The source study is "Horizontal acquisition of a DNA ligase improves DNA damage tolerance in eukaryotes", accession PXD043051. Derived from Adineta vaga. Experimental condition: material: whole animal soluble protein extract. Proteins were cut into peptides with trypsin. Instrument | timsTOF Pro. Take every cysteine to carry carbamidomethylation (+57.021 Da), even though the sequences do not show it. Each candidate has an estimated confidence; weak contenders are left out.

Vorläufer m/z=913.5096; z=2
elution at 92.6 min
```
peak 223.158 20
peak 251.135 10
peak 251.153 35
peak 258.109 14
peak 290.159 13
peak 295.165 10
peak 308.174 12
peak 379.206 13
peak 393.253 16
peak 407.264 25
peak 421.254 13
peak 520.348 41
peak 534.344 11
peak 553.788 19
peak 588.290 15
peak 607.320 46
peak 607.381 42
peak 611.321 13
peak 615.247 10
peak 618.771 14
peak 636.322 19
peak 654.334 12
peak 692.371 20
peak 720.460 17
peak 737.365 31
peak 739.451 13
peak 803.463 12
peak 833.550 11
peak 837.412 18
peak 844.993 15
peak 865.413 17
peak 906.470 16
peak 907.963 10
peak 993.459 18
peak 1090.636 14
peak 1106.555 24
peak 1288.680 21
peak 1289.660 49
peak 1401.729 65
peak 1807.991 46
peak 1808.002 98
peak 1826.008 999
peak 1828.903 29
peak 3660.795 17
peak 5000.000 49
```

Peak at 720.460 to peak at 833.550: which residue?
The interval measures 113.090 and matches leucine or isoleucine (L/I), residue mass 113.084.

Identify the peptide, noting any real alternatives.
  HLGIADEEQLLSIFIK [99%]

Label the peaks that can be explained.
407.264: y3; 520.348: y4; 607.381: y5; 720.460: y6; 833.550: y7; 1090.636: y9; 844.993: y15++; 251.153: b2; 308.174: b3; 421.254: b4; 607.320: b6; 865.413: b8; 993.459: b9; 1106.555: b10; 553.788: b10++; 290.159: b3-H2O; 1289.660: b12-NH3; 1401.729: b13-H2O; 223.158: a2; 837.412: a8; 1826.008: precursor

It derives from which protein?
Exportin-7/Ran-binding protein 17 TPR repeats domain-containing protein (EDS130_LOCUS14548, A0A814KUU8, Adineta ricciae), residues 646 to 661 (other genes whose proteins hold it: 8).